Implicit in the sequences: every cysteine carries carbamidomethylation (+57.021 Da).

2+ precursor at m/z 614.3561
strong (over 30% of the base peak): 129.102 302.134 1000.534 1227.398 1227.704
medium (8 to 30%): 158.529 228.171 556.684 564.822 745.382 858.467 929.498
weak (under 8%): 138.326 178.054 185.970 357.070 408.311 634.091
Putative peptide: VKAALELAEQR [99%]
Formula: C53H94N16O17 | Precursor error: -0.5 ppm | Bonds covered: 5 of 10 | Protein: Small ribosomal subunit protein uS4 (rpsD, P0A7W0) | Residues: 155-165 | Species: Escherichia coli | Precursor neutral mass: 1226.698 Da | Order not shown by the fragments: E6-R11
Ion assignments: 745.382: y6 | 858.467: y7 | 929.498: y8 | 1000.534: y9 | 564.822: y10 2+ | 228.171: b2 | 1227.704: prec

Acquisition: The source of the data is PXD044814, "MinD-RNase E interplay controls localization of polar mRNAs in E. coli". Sample species: Escherichia coli. Minicells purified and lysed; anti-GFP pull-down of MS2-GFP-bound mRNA-protein complexes; on-bead trypsin digestion, C18 stage tips; nano-UPLC (Easy-nLC1000) 240-min gradient on Q Exactive Plus, HCD; MaxQuant/Perseus analysis. Sample conditions: strain: chi1488 (minicell-producing); material: minicells (cell poles); extract: anti-GFP pull-down of MS2-GFP-bound RNA, on-bead tryptic digest. The enzyme used for digestion was trypsin. Instrument: Q Exactive Plus. Fragments with a clear isotope pattern were recalculated as singly charged ions.